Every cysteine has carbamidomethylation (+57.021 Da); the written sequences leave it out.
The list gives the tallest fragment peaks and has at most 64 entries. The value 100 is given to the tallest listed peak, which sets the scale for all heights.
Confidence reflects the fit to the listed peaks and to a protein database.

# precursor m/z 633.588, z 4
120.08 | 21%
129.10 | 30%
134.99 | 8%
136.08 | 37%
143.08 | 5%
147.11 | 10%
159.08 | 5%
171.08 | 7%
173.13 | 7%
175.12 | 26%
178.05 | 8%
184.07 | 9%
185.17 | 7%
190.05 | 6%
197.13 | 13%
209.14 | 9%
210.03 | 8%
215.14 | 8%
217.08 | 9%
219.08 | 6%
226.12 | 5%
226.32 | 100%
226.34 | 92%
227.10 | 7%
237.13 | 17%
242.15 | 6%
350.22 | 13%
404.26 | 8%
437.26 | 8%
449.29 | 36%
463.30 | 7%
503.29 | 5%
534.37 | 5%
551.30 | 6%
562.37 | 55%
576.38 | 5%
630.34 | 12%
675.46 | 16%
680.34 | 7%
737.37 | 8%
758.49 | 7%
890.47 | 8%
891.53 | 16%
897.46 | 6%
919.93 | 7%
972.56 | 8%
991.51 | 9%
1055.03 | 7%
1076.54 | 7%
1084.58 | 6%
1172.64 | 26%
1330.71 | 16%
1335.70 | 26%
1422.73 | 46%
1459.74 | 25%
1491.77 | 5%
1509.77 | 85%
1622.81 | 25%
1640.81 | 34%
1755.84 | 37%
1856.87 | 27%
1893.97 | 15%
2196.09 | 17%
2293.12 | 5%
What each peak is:
175.12	y1
503.29	y5
972.56	y9
551.30	y10++
1172.64	y11
1335.70	y12
1422.73	y13
1509.77	y14
1640.81	y15
1755.84	y16
1856.87	y17
237.13	b2
350.22	b3
449.29	b4
562.37	b5
675.46	b6
891.53	b8
1084.58	y10-NH3
1491.77	y14-H2O
1622.81	y15-H2O
919.93	y17-H2O++
758.49	b7-H2O
437.26	b8-H2O++
209.14	a2
534.37	a5
159.08	int SA
197.13	int LT-H2O
215.14	int LT
217.08	int TD
219.08	int MS
136.08	immonium Y
Possible sequences:
1. HVLVILTDMSSYAEALREVSAAR: 0.99
Formula: C110H183N31O35S | Monoisotopic mass: 2530.3214 Da | Stretches of unproven order: H1-V2, A15-E18, V19-A22
Apparently also in the isolation window: AAVPSGASTGIYEALELRDNDKTR, charge 4, m/z 634.33; its peaks: b2 143.08, b3 242.15, y3 404.26, y11 1330.71, y12 1459.74, y16 1893.97, y20 2196.09

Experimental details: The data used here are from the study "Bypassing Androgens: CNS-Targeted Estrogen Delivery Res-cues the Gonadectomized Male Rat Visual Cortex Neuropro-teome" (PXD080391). Species: Rattus norvegicus. Conditions of this sample: strain: Brown Norway; material: visual cortex; treatment: orchiectomy. Protease: trypsin. These spectra were measured on Orbitrap Exploris 480.